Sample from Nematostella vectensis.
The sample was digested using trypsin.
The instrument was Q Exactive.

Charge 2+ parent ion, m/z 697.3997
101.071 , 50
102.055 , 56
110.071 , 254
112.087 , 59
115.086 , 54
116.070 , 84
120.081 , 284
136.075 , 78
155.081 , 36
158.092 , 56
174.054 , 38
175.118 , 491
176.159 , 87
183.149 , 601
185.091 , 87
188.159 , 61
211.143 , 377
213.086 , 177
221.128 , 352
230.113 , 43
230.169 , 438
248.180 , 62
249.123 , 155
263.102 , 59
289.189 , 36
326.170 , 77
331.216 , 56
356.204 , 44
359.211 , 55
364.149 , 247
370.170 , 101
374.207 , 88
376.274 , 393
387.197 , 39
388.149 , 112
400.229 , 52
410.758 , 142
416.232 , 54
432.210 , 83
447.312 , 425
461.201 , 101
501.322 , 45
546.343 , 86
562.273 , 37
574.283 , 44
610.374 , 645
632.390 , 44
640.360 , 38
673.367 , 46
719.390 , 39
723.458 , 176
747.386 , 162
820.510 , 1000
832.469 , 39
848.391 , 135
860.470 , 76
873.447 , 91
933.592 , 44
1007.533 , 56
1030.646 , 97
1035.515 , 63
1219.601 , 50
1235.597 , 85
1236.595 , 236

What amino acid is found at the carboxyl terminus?
K = lysine.

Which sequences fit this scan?
TFDPLPLYAK[TMT6plex]
Certainty: 99%
Close rivals: none

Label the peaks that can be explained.
820.510 → y5+
610.374 → y3+
183.149 → internal PL-CO
230.169 → tag ion
447.312 → y2+
376.274 → y1+
211.143 → internal PL
221.128 → a2+
120.081 → imm. F
364.149 → b3+
213.086 → internal DP
723.458 → y4+
249.123 → b2+
410.758 → y5++
461.201 → b4+
1030.646 → y7+
374.207 → internal PLY
185.091 → internal DP-CO
136.075 → imm. Y
326.170 → internal DPL
263.102 → internal FD
933.592 → y6+
574.283 → b5+